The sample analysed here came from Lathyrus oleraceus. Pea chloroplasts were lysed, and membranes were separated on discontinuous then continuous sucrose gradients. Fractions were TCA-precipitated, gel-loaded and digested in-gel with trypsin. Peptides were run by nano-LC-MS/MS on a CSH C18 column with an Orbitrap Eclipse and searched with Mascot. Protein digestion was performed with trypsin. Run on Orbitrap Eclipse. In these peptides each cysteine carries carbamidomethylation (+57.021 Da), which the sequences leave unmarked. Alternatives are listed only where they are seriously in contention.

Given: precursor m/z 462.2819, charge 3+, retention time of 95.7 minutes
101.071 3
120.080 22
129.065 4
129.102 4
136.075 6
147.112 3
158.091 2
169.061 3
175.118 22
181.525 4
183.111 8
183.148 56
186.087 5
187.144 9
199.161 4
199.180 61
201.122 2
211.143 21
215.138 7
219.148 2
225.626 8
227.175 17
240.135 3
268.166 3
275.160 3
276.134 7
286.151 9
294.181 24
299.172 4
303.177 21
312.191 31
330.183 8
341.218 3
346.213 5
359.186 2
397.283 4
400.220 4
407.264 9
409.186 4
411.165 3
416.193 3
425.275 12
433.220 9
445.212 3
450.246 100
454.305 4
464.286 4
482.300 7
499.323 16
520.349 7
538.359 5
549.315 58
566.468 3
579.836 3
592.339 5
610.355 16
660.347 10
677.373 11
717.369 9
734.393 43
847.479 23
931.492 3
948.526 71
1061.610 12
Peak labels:
175.118: y1
303.177: y2
450.246: y3
225.626: y3^2
549.315: y4
275.160: y4^2
677.373: y5
734.393: y6
847.479: y7
948.526: y8
1061.610: y9
579.836: y10^2
227.175: b2
538.359: b5
158.091: y1-NH3
286.151: y2-NH3
433.220: y3-NH3
660.347: y5-NH3
717.369: y6-NH3
359.186: y6-NH3^2
931.492: y8-NH3
520.349: b5-H2O
199.180: a2
183.148: int. LP-CO
186.087: int. GQ
187.144: int. IT-CO
211.143: int. LP
215.138: int. IT
276.134: int. FQ
294.181: int. PIT-H2O
299.172: int. LGQ
312.191: int. PIT
400.220: int. TLGQ
425.275: int. LPIT
482.300: int. PITLG
610.355: int. PITLGQ
101.071: Q immonium
120.080: F immonium
Proposed peptide: LLPITLGQVFQR (confidence 99%)
Mods: none
Theoretical neutral mass: 1383.8238 Da
Precursor error: +0.0 ppm
Matched intensity: 86%
Bond coverage: 10 of 11
Precursor neutral mass: 1383.824 Da